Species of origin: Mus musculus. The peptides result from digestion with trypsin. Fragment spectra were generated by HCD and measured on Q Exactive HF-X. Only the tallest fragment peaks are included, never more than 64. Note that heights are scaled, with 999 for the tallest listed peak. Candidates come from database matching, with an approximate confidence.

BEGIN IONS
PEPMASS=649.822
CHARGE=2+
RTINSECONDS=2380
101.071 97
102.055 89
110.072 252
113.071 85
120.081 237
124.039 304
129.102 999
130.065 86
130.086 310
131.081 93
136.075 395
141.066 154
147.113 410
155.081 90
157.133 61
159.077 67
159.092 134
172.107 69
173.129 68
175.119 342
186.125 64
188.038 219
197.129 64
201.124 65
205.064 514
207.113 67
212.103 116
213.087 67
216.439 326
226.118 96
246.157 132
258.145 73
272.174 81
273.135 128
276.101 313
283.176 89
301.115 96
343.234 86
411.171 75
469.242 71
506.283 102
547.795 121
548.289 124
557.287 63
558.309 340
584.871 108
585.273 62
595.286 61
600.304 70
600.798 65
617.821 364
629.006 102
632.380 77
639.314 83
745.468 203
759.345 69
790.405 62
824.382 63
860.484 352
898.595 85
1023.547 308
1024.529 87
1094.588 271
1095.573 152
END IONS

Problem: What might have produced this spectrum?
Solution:
- GM(ox)AYDLSRIEK 0.99

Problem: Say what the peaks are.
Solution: y1-H2O at 129.102, b2 at 205.064, y1 at 147.113, imm(Y) at 136.075, p-CH4SO^2+ at 617.821, y7 at 860.484, b3 at 276.101, y1-NH3 at 130.086, y8 at 1023.547, y9 at 1094.588, b2-CH4SO at 141.066, y9^2+ at 547.795, b3-CH4SO at 212.103, imm(E) at 102.055, y2-H2O at 258.145

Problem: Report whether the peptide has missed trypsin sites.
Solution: Number missed: 1, directly after R8.

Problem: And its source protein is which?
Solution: Calcineurin-binding protein cabin-1 (Cabin1, G3X8Q1), residues 1874 to 1884 (not unique: other genes encoding it, 1).